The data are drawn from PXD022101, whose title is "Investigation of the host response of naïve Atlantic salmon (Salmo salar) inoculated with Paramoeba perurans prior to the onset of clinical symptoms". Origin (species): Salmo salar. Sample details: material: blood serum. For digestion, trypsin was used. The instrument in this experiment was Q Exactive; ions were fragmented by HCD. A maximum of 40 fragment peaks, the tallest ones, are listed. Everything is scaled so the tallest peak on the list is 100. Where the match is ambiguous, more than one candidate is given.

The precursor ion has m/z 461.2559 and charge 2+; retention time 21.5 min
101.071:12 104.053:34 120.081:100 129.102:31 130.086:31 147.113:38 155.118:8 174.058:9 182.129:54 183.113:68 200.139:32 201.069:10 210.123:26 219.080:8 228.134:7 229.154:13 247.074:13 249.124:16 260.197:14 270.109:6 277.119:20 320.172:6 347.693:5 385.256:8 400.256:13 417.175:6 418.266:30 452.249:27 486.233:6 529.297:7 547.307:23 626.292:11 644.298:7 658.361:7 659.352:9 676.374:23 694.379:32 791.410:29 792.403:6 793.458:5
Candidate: QVFEGTLK, almost certain
Modified residues: none
Chemical formula: C42H68N10O13
Theoretical neutral mass: 920.4967 Da
Matched intensity: 59%
Source protein: Mannose-binding protein C (MBL2, B5XEZ1)
Measured neutral mass: 920.497 Da
Fragment ions: 101.071: a1; 120.081: immonium F; 129.102: y1-H2O; 130.086: y1-NH3; 147.113: y1; 200.139: a2; 210.123: b2-H2O; 228.134: b2; 249.124: internal FE-CO; 260.197: y2; 277.119: internal FE; 347.693: y6++; 400.256: y4-H2O; 418.266: y4; 452.249: parent-H2O++; 486.233: b4-H2O; 529.297: y5-H2O; 547.307: y5; 644.298: b6-H2O; 694.379: y6